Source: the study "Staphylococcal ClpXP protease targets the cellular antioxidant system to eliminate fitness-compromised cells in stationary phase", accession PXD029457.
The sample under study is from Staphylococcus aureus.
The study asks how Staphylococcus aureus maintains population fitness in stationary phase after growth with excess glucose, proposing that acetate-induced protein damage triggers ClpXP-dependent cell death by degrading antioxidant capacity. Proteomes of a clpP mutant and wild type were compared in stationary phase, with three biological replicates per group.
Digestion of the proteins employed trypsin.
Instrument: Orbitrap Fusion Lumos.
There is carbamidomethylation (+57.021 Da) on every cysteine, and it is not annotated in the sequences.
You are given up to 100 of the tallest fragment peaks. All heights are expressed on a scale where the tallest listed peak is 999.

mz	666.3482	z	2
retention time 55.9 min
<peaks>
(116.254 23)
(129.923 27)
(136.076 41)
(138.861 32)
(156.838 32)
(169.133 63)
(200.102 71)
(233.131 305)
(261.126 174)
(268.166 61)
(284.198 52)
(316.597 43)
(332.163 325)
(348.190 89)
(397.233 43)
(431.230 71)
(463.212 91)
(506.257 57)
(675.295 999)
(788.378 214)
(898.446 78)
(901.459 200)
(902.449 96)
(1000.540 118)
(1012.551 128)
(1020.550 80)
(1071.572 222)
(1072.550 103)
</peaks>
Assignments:
| m/z | ion |
|---|---|
| 233.131 | a_2+ |
| 261.126 | b_2+ |
| 268.166 | b_3-CH4SO+ |
| 284.198 | internal-IAV |
| 332.163 | b_3+ |
| 348.190 | y_4+ |
| 431.230 | b_4+ |
| 463.212 | y_5+ |
| 675.295 | y_7+ |
| 788.378 | y_8+ |
| 901.459 | y_9+ |
| 1000.540 | y_10+ |
| 1071.572 | y_11+ |
Best match: M[Oxidation]IAVLIPDDGSGK
Probability correct: 0.99
Error: +1.2 ppm
Explained intensity: 76%
Bonds covered: 7 of 12
Neutral mass: 1330.682 Da